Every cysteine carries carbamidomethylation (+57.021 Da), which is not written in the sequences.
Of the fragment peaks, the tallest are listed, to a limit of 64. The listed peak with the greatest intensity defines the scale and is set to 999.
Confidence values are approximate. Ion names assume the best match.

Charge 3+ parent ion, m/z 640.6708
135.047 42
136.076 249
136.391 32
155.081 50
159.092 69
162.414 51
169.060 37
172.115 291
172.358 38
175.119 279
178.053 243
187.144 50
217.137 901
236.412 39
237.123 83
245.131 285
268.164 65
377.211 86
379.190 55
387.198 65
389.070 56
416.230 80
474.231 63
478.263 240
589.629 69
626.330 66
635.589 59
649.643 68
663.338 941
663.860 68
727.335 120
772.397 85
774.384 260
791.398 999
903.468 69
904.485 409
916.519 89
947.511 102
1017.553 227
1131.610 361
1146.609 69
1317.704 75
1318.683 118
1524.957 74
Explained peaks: 175.119 y1 | 377.211 y3 | 478.263 y4 | 663.338 y6 | 791.398 y7 | 904.485 y8 | 1017.553 y9 | 1131.610 y10 | 1317.704 y11 | 245.131 b2 | 772.397 b13^2 | 774.384 y7-NH3 | 387.198 y7-H2O^2 | 217.137 a2 | 416.230 int(TKW) | 159.092 W immonium
Proposed sequence: MLETKWNLLQGQTTTR
Certainty: very strong, 99%
Also possible: none found
Modified residues: none
Molecular formula: C83H138N24O26S
Precursor mass error: -1.5 ppm
Backbone bonds with an ion: 10 of 15
Organism: Salmo salar
Neutral mass: 1918.991 Da
Order taken from the database: M1-L2, E3-K5, G11-Q12

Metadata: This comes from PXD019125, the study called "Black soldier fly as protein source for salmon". Organism: Salmo salar. The sample: material: skin mucus; time: 7 weeks of feeding. Digestion: trypsin. Instrument and fragmentation method: Q Exactive, HCD.